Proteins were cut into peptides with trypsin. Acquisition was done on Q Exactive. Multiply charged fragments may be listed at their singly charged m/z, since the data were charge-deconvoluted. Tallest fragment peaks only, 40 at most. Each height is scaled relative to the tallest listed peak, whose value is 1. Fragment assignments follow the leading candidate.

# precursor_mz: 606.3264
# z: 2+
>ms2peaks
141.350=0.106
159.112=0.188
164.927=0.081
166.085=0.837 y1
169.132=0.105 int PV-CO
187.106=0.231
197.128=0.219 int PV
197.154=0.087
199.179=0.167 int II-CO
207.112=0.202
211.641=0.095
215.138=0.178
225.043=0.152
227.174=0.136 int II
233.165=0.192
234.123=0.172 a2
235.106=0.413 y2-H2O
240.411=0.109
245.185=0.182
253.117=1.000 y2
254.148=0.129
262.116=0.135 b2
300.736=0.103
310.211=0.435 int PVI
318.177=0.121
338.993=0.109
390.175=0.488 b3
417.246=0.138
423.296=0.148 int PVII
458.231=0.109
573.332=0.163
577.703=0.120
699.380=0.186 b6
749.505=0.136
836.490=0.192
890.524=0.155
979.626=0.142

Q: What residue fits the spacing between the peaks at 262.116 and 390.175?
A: For a gap of 128.059, the match is glutamine (Q), with residue mass 128.059.

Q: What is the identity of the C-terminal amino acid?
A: Phenylalanine, symbol F.

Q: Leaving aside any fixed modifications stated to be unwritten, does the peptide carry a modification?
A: Nope.

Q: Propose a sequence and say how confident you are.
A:
  NFQPVIIFSF (0.99)

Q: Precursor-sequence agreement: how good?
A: Calculation gives m/z 606.3266, hence an error of -0.3 ppm.

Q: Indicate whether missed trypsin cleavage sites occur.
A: It has none.

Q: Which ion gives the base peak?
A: m/z 253.117 corresponds to y2, i.e. the last 2 residues (SF), charge 1+.